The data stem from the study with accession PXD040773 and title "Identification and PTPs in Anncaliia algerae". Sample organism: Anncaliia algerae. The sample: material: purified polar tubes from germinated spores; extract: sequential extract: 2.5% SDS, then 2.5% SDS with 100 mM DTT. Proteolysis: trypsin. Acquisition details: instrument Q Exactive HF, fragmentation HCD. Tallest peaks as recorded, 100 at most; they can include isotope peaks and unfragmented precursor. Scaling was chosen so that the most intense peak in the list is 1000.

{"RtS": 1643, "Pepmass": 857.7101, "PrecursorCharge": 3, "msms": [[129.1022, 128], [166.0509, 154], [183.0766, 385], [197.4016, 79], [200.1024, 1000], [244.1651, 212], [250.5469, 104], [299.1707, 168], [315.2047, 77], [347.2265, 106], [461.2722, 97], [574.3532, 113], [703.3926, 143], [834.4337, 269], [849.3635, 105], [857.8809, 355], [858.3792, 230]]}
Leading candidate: AQVEGEKDM[+15.9949]C[+57.0215]GGC[+57.0215]DALMELNSLK
Assignment confidence: 0.90
Mods: oxidation on M9, carbamidomethylation on C10 and carbamidomethylation on C13; Chemical formula: C102H171N29O40S4; Calculated mass: 2570.1121 Da; Error: -1.4 ppm; Neutral mass: 2570.108 Da; Residues whose order the peaks leave open: A1-Q2, E4-L16, S21-K23
Fragment annotation: y3 347.23; y4 461.27; y5 574.35; y6 703.39; y7 834.43; b2 200.10; b3 299.17; y1-H2O 129.10; b2-NH3 183.08